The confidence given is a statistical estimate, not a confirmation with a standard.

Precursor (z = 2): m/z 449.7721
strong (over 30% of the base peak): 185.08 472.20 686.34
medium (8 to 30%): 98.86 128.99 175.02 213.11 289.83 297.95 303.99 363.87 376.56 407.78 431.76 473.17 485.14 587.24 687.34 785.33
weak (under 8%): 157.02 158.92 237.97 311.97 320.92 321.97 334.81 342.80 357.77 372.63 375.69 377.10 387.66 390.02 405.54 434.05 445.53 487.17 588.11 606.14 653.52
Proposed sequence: IVVDPVTR - secure
Modified residues: none
Chemical formula: C40H71N11O12
Intensity explained: 58%
Bonds covered: 5 of 7
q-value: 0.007
Source protein: Uptake hydrogenase large subunit (hoxG, P31891)
Position in protein: 18-25
Protein's organism: Cupriavidus necator
Precursor neutral mass: 897.530 Da
Order not fixed by the main ion series: P5-T7
Identified fragments:
ion	m/z
y1	175.02
y4	472.20
y5	587.24
y6	686.34
y7	785.33
b2	213.11
y1-H2O	157.02
a2	185.08
y4 isotope	473.17
y5 isotope	588.11
y6 isotope	687.34

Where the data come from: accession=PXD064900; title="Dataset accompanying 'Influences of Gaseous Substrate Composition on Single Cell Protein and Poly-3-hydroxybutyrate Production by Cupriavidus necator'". Organism of origin: Cupriavidus necator H16. Conditions of this sample: strain: H16 (ATCC 17699); material: cell pellet; medium: defined minimal medium DSM 55 modified. The digestion used trypsin. Instrument for these spectra: Orbitrap Fusion Lumos. Fragment m/z values are accurate only to about 0.5.